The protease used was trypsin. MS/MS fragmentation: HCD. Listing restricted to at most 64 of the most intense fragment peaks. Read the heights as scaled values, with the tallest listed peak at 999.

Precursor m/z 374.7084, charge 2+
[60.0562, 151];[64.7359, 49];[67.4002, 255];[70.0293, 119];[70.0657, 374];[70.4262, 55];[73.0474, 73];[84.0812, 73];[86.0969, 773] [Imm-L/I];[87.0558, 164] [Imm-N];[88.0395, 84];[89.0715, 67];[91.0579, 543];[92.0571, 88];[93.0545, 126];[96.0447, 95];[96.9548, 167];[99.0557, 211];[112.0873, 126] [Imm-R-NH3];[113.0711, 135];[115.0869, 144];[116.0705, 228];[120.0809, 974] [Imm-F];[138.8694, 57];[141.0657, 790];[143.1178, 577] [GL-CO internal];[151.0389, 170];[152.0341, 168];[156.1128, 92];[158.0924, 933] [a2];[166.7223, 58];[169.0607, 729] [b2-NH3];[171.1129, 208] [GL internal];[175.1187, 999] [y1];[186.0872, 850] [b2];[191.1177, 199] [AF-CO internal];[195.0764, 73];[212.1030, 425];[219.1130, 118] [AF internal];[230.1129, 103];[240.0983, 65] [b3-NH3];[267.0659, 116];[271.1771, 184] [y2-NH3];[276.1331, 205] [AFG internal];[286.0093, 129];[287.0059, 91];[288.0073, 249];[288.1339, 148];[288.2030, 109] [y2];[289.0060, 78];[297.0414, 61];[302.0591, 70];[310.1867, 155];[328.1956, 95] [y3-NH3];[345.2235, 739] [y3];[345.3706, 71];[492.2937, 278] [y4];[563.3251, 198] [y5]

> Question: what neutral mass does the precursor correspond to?
747.402 Da, found by subtracting 1.00728 from the m/z and multiplying the difference by 2.

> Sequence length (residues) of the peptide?
Residue count: 7.

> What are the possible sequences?
ANAFGLR
Est. probability: 98%
Alternative assignments: none in contention

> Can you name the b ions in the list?
b2.

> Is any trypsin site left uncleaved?
Zero.